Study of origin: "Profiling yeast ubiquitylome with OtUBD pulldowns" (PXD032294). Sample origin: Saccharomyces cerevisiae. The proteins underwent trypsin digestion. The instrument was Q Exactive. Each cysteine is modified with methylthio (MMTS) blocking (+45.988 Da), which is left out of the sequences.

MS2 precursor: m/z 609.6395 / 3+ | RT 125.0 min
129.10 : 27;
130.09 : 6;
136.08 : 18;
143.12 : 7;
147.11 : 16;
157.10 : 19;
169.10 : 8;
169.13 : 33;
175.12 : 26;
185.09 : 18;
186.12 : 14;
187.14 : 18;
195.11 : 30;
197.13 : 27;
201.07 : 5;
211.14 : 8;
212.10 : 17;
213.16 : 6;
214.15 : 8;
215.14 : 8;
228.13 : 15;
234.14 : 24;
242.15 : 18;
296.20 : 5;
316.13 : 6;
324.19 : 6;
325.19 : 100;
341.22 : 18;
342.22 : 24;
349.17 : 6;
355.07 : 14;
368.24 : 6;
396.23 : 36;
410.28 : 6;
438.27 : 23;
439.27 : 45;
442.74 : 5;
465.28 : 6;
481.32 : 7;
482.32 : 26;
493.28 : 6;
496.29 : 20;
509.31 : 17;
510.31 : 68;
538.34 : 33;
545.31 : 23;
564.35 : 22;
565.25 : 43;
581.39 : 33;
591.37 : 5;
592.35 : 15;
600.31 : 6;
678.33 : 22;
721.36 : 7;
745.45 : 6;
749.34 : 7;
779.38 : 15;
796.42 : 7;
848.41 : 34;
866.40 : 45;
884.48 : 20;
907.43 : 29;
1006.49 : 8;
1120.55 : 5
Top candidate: SPSSFKDVISTITDDSK (secure)
Modified residues: none
Bond coverage: 10 of 16
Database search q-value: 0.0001
Taxon: Saccharomyces cerevisiae
Precursor neutral mass: 1825.897 Da
Residues whose order the peaks leave open: S1-P2, S3-D7, T13-D14
Explained peaks:
866.40,y8
565.25,y5
848.41,b8
129.10,y1-H2O
234.14,y2
678.33,y6
157.10,a2
185.09,b2
147.11,y1
779.38,y7
749.34,b7
349.17,y3
130.09,y1-NH3